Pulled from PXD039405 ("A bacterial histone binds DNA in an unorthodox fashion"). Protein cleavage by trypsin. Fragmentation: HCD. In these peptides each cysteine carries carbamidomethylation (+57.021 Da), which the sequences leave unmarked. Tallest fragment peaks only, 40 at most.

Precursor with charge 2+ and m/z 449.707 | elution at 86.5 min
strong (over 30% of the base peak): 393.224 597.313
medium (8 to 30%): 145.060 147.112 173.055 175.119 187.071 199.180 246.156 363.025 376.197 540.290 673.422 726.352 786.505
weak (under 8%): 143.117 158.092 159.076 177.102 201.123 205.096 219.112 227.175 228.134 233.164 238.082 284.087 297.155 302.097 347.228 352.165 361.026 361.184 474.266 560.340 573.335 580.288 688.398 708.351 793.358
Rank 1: DGEGFFAR, probability 0.99
PTMs: none | Chemical formula: C40H55N11O13 | Matched intensity: 71% | Bonds covered: 6 of 7 | Observed mass: 897.399 Da | Stretches of unproven order: D1-G2
What each peak is: 145.060 (a2+), 158.092 (y1-NH3+), 159.076 (internal-GE-CO), 173.055 (b2+), 175.119 (y1+), 177.102 (internal-GF-CO), 187.071 (internal-GE), 205.096 (internal-GF), 219.112 (internal-FA), 246.156 (y2+), 284.087 (b3-H2O+), 302.097 (b3+), 352.165 (internal-GFF), 376.197 (y3-NH3+), 393.224 (y3+), 540.290 (y4+), 580.288 (y5-NH3+), 597.313 (y5+), 708.351 (y6-H2O+), 726.352 (y6+)